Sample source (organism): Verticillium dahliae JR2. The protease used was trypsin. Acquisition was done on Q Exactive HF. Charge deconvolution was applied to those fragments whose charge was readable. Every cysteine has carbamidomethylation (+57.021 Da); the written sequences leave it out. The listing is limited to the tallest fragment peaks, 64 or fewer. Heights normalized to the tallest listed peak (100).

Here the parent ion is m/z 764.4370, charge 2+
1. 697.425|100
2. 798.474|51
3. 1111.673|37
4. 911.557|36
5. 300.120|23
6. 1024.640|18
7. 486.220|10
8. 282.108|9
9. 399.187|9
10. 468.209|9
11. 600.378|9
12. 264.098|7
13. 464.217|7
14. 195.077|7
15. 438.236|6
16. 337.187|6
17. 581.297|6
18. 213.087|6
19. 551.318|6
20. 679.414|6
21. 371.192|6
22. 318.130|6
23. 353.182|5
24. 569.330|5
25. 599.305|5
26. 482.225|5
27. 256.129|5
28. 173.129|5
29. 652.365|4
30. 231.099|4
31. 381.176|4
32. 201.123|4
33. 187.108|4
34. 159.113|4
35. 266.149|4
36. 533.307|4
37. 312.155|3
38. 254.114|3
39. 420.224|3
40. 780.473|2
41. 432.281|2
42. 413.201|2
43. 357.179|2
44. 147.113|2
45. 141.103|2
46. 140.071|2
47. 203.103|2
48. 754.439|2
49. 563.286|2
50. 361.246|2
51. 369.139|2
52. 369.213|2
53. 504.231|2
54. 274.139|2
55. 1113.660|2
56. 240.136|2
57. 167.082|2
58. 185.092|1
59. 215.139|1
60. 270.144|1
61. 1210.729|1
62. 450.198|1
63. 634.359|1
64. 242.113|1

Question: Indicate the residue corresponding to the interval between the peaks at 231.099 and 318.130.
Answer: Gap: 87.031 | Match: serine (S) | Residue mass: 87.032

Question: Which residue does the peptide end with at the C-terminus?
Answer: K (lysine).

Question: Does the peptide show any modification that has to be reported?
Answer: No.

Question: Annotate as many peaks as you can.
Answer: 147.11 -> y1+; 159.11 -> SV-CO internal; 173.13 -> SI-CO internal; 187.11 -> SV internal; 201.12 -> SI internal; 203.10 -> a2+; 213.09 -> b2-H2O+; 215.14 -> IT internal; 231.10 -> b2+; 240.14 -> PAA internal; 256.13 -> SVS-H2O internal; 266.15 -> PPA internal; 274.14 -> SVS internal; 300.12 -> b3-H2O+; 318.13 -> b3+; 337.19 -> PPAA internal; 361.25 -> y3+; 399.19 -> b4-H2O+; 432.28 -> y4+; 438.24 -> PPAAT internal; 486.22 -> b5-H2O+; 504.23 -> b5+; 551.32 -> PPAATL internal; 599.31 -> b6-H2O+; 600.38 -> y6+; 679.41 -> y7-H2O+; 697.43 -> y7+; 798.47 -> y8+; 911.56 -> y9+; 1024.64 -> y10+; 1111.67 -> y11+

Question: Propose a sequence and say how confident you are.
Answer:
1) ETSVSIITPPAATLK 99%

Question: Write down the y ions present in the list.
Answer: y1, y3, y4, y6, y7, y8, y9, y10 and y11.

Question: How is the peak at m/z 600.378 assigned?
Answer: m/z: 600.378 | Ion: y6+ | Description: the last 6 residues (PAATLK), charge 1+

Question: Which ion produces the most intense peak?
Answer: m/z 697.425 corresponds to y7+, i.e. the last 7 residues (PPAATLK), charge 1+.